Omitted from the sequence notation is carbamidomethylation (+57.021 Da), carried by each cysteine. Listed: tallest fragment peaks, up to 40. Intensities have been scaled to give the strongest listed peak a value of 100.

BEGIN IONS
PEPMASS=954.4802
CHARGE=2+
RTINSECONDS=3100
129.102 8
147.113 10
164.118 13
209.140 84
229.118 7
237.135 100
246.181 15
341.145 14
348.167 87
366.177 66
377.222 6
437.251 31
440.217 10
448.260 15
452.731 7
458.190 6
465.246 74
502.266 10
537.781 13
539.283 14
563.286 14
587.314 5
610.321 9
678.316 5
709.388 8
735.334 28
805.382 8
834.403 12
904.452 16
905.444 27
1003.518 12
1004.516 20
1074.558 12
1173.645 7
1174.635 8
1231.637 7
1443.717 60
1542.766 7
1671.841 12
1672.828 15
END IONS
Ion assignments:
147.113: y1
246.181: y2
377.222: y3
448.260: y4
563.286: y5
678.316: y6
735.334: y7
834.403: y8
905.444: y9
1004.516: y10
1231.637: y12
1443.717: y14
1671.841: y16
237.135: b2
366.177: b3
465.246: b4
805.382: b7
904.452: b8
1003.518: b9
502.266: b9^2
1074.558: b10
537.781: b10^2
587.314: b11^2
129.102: y1-H2O
348.167: b3-H2O
209.140: a2
437.251: a4
229.118: int. VE
341.145: int. PDQ
440.217: int. VPDQ
539.283: int. PDQVV
610.321: int. PDQVVA
1672.828: y16 M+1
Interpretation: HVEVPDQVVAVGDDAMVK
Match probability: 99%
Mods: none; Chemical formula: C82H134N22O28S; Theoretical neutral mass: 1906.9459 Da; Error: -0.0 ppm; Explained intensity: 94%; Backbone bonds with an ion: 15 of 17; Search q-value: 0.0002; Protein match: Small ribosomal subunit protein bS1 (rpsA, P9WH43); Species: Mycobacterium tuberculosis; Order not fixed by the main ion series: H1-V2, P5-D6

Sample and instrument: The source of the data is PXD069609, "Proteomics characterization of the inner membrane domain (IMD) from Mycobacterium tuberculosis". The sample material stems from Mycobacterium tuberculosis TBR27. The proteins underwent trypsin digestion. Instrument | Q Exactive.